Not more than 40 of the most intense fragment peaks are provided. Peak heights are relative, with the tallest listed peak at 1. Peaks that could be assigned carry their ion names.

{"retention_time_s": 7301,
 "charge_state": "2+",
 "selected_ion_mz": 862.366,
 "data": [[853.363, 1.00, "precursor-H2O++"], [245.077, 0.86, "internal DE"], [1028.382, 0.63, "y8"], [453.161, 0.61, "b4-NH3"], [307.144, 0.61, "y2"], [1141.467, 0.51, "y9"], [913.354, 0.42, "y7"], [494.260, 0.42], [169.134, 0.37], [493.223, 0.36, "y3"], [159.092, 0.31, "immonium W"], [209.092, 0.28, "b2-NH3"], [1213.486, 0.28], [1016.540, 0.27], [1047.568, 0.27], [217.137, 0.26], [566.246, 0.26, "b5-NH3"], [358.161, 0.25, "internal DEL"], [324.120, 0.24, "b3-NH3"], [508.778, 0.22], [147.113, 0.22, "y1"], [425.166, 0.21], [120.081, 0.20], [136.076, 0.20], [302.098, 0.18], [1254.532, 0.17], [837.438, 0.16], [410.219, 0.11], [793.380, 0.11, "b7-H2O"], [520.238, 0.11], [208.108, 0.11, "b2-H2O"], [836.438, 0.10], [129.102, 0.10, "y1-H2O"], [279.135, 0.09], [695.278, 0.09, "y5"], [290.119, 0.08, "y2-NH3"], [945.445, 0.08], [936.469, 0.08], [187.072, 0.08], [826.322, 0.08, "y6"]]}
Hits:
* QPDELLDSMSDWC[+57.0215]K	99%
Modifications: carbamidomethylation on C13; Formula: C72H110N18O27S2; Backbone bonds with an ion: 8 of 13; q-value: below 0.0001; Protein match: Oligoribonuclease, mitochondrial (REXO2, Q9Y3B8); Position in protein: 85-98; Organism: Homo sapiens; Precursor neutral mass: 1722.717 Da

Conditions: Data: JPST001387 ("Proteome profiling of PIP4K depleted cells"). Sample organism: Homo sapiens. Recorded for this sample: strain: U2OS; material: cells. Enzyme: trypsin. Instrument for these spectra: Q Exactive.